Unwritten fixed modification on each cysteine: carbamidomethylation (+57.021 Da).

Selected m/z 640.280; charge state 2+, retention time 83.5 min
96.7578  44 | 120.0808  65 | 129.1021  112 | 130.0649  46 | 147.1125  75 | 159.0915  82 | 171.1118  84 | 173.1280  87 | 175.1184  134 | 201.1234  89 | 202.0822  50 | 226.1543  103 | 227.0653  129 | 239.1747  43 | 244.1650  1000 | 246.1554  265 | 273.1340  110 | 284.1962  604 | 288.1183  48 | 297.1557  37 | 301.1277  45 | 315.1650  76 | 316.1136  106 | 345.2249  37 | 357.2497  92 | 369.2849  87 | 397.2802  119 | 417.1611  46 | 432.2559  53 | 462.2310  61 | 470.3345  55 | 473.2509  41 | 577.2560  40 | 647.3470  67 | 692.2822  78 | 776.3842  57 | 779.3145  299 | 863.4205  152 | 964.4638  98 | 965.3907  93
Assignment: LSNWSDDTDAR - 0.99
Molecular formula: C52H78N16O22 | Calculated mass: 1278.5477 Da | Backbone bonds with an ion: 8 of 10 | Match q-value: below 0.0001
Fragment annotation:
y1	175.1184
y2	246.1554
y4	462.2310
y5	577.2560
y6	692.2822
y7	779.3145
y8	965.3907
b2	201.1234
b3	315.1650
b3-H2O	297.1557
a2	173.1280
TDA internal	288.1183
Imm-W	159.0915

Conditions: Species of origin: Trichoplax sp. H2. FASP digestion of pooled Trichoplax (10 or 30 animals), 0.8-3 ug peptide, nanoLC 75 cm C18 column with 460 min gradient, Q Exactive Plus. Digestion: trypsin. The experiment used HCD for fragmentation.